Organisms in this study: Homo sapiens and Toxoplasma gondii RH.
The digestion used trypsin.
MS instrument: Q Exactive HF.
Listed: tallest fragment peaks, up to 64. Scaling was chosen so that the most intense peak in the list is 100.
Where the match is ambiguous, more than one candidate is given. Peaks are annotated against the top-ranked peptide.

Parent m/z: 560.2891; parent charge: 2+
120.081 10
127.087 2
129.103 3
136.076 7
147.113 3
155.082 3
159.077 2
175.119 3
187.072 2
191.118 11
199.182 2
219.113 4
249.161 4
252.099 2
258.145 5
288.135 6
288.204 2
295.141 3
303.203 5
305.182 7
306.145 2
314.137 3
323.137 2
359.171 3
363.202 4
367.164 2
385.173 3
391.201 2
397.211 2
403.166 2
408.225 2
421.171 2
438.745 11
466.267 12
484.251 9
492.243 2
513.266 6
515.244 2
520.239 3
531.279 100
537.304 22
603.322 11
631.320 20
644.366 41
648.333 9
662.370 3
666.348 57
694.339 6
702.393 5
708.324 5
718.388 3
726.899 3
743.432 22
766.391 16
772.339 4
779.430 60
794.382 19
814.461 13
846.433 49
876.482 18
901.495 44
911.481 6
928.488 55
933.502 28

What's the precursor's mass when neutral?
1118.564 Da, where the mass equals 2 times (m/z − 1.00728).

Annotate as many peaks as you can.
* 147.113 = y1
* 303.203 = y3
* 466.267 = y4
* 537.304 = y5
* 666.348 = y6
* 779.430 = y7
* 876.482 = y8
* 438.745 = y8++
* 933.502 = y9
* 187.072 = b2
* 129.103 = y1-H2O
* 648.333 = y6-H2O
* 323.137 = b4-H2O
* 159.077 = a2
* 391.201 = int AYGV
* 397.211 = int GPLE
* 421.171 = int EAYG
* 136.076 = imm. Y

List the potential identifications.
ADGPLEAYGVK
Confidence: near certain
Another precursor seems to contribute: AFSAVIPESAK, 2+, precursor 560.31. Ions: b2 219.113, y3 305.182, b3 306.145, y5 531.279, y6 644.366, y7 743.432, y9 901.495